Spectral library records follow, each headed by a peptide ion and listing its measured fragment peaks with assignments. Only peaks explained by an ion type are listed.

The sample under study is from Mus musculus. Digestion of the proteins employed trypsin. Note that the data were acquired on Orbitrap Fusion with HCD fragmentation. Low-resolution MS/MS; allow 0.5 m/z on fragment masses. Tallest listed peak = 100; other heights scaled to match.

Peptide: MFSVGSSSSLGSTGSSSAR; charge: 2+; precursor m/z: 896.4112
175.08[19] "y1", 251.10[36] "a2", 279.14[23] "b2", 348.16[27] "b3-H2O",
366.10[25] "b3", 420.26[14] "y4", 447.23[16] "b4-H2O", 547.22[10] "y6-NH3",
564.26[27] "y6", 665.33[18] "y7", 752.40[26] "y8", 809.42[65] "y9",
922.52[25] "y10", 1009.35[41] "y11", 1010.31[15] "y11 13C", 1096.51[40] "y12",
1183.54[23] "y13", 1184.55[13] "y13 13C", 1270.67[33] "y14", 1327.66[100] "y15",
1328.60[31] "y15 13C"
P(correct): 99%

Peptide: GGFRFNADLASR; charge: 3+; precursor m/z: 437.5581
120.25[41] "immonium F", 157.13[21] "y1-H2O", 175.16[52] "y1", 245.19[20] "y2-NH3",
262.22[41] "y2", 333.26[100] "y3", 401.21[16] "b4-NH3", 418.28[21] "b4",
446.32[82] "y4", 561.34[50] "y5", 679.39[30] "b6", 680.38[17] "b6 13C",
750.40[11] "b7", 848.42[19] "b8-NH3", 849.41[9] "b8-NH3 13C", 865.45[40] "b8"
P(correct): 99%

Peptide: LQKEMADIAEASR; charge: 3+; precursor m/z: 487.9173
175.06[23] "y1", 242.16[20] "b2", 262.16[13] "y2", 333.21[47] "y3",
408.66[20] "b7++", 462.26[69] "y4", 463.31[21] "y4 13C", 501.25[13] "b9++",
533.32[100] "y5", 534.27[35] "y5 13C", 611.01[12] "y11++", 646.37[21] "y6",
701.38[9] "b6", 761.35[12] "y7", 798.44[9] "b7-H2O", 816.34[43] "b7",
817.39[18] "b7 13C", 832.44[7] "y8", 929.40[6] "b8", 930.46[4] "b8 13C",
963.50[5] "y9", 964.40[4] "y9 13C", 1092.45[7] "y10", 1093.56[4] "y10 13C"
P(correct): 99%

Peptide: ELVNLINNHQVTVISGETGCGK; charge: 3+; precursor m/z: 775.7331
129.11[58] "y1-H2O", 147.10[18] "y1", 215.14[85] "a2", 225.19[17] "b2-H2O",
243.15[63] "b2", 324.17[20] "b3-H2O", 342.24[13] "b3", 364.20[15] "y4",
438.24[23] "b4-H2O", 456.25[16] "b4", 465.28[25] "y5", 551.37[32] "b5-H2O",
586.47[18] "y17+++", 651.28[43] "y7", 738.37[94] "y8", 822.71[47] "y16++",
851.42[68] "y9", 879.20[84] "y17++", 935.66[47] "y18++", 950.52[79] "y10",
992.74[100] "y19++", 1042.21[81] "y20++", 1047.60[19] "b9", 1051.51[43] "y11",
1052.49[22] "y11 13C", 1150.55[21] "y12"
P(correct): 99%